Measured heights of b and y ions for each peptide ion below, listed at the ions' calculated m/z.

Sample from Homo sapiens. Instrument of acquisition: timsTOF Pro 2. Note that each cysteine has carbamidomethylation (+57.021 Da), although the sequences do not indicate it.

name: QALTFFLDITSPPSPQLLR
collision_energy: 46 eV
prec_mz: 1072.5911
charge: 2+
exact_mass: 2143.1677
m_z: [561.303, 626.398, 708.372, 713.430, 810.483, 907.536, 936.483, 994.568, 1049.567, 1095.616, 1150.614, 1208.700, 1237.646, 1323.727, 1436.811, 1583.879]
height: [1.00, 0.15, 0.33, 0.15, 0.68, 0.71, 0.56, 0.35, 0.33, 0.36, 0.68, 0.36, 0.30, 0.15, 0.74, 0.80]
ann: ["b5", "y5", "b6", "y6", "y7", "y8", "b8", "y9", "b9", "y10", "b10", "y11", "b11", "y12", "y13", "y14"]

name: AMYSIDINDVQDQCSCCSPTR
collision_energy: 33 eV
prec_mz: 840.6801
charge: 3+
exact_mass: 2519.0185
m_z: [203.085, 310.645, 366.148, 373.219, 390.660, 434.176, 453.180, 460.251, 514.191, 566.264, 578.221, 620.282, 635.734, 681.291, 699.763, 749.298, 780.313, 794.375, 806.811, 863.833, 867.345, 908.418, 920.375, 977.888, 1023.445, 1027.375, 1034.430, 1122.514, 1155.434, 1159.478, 1250.572, 1270.461, 1365.599, 1398.520, 1612.615]
height: [0.38, 0.95, 0.10, 0.45, 0.62, 0.66, 0.29, 0.45, 0.65, 0.40, 0.56, 0.28, 0.41, 1.00, 0.40, 0.28, 0.50, 0.21, 0.27, 0.29, 0.42, 0.20, 0.91, 0.36, 0.30, 0.34, 0.31, 0.21, 0.27, 0.09, 0.22, 0.41, 0.09, 0.39, 0.21]
ann: ["b2", "y5++", "b3", "y3", "y6++", "y7++", "b4", "y4", "y8++", "b5", "y9++", "y5", "y10++", "b6", "y11++", "y12++", "y6", "b7", "y13++", "y14++", "y7", "b8", "y15++", "y16++", "b9", "y8", "y17++", "b10", "y9", "y19++", "b11", "y10", "b12", "y11", "y13"]

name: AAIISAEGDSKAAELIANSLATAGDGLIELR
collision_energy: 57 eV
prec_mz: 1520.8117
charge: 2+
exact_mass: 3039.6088
m_z: [288.203, 417.246, 530.330, 828.410, 1044.568]
height: [0.45, 1.00, 0.36, 0.45, 0.42]
ann: ["y2", "y3", "y4", "b9", "y10"]

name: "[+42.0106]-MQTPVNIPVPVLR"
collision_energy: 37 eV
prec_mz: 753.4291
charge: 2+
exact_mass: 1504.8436
m_z: [302.117, 403.165, 599.286, 680.445, 826.413, 1103.693]
height: [0.33, 0.12, 0.87, 0.80, 1.00, 0.12]
ann: ["b2", "b3", "b5", "y6", "b7", "y10"]

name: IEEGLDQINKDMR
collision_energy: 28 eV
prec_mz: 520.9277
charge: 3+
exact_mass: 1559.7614
m_z: [306.159, 421.186, 452.737, 510.251, 549.281, 566.793, 595.303, 659.825, 663.324, 724.346, 776.408, 904.467, 1019.494]
height: [0.47, 0.29, 0.46, 0.61, 0.26, 1.00, 0.54, 0.47, 0.43, 0.49, 0.67, 0.44, 0.25]
ann: ["y2", "y3", "y7++", "y8++", "y4", "y9++", "y10++", "y11++", "y5", "y12++", "y6", "y7", "y8"]

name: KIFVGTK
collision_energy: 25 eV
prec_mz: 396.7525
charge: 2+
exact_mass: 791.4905
m_z: [242.186, 248.160, 305.182, 389.255, 404.250, 488.323, 545.345, 551.319, 646.392, 664.403]
height: [0.07, 0.07, 0.47, 0.02, 0.39, 0.02, 0.03, 1.00, 0.08, 0.48]
ann: ["b2", "y2", "y3", "b3", "y4", "b4", "b5", "y5", "b6", "y6"]

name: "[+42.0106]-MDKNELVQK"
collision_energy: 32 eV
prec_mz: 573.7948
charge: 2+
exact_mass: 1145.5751
m_z: [174.058, 275.171, 289.085, 374.240, 417.180, 487.324, 531.223, 616.366, 660.266, 730.409, 773.350, 858.504, 872.418, 973.531, 1000.477]
height: [0.14, 0.07, 0.11, 0.35, 0.21, 0.31, 0.28, 0.31, 1.00, 0.64, 0.33, 0.14, 0.15, 0.25, 0.04]
ann: ["b1", "y2", "b2", "y3", "b3", "y4", "b4", "y5", "b5", "y6", "b6", "y7", "b7", "y8", "b8"]

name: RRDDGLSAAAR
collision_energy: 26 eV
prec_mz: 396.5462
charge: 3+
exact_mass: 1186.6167
m_z: [214.622, 272.135, 300.646, 313.210, 317.193, 357.188, 388.230, 400.704, 428.236, 436.223, 471.741, 475.262, 507.260, 516.265, 543.263, 588.346, 600.285, 645.368, 713.369, 760.395, 800.401, 871.438, 875.422]
height: [0.25, 0.58, 0.03, 0.11, 0.43, 0.16, 0.54, 0.64, 0.22, 0.37, 0.11, 1.00, 0.26, 0.15, 0.23, 0.13, 0.03, 0.38, 0.03, 0.18, 0.09, 0.03, 0.03]
ann: ["b3++", "b4++", "b5++", "b2", "y3", "b6++", "y4", "b7++", "b3", "b8++", "b9++", "y5", "b10++", "y10++", "b4", "y6", "b5", "y7", "b6", "y8", "b7", "b8", "y9"]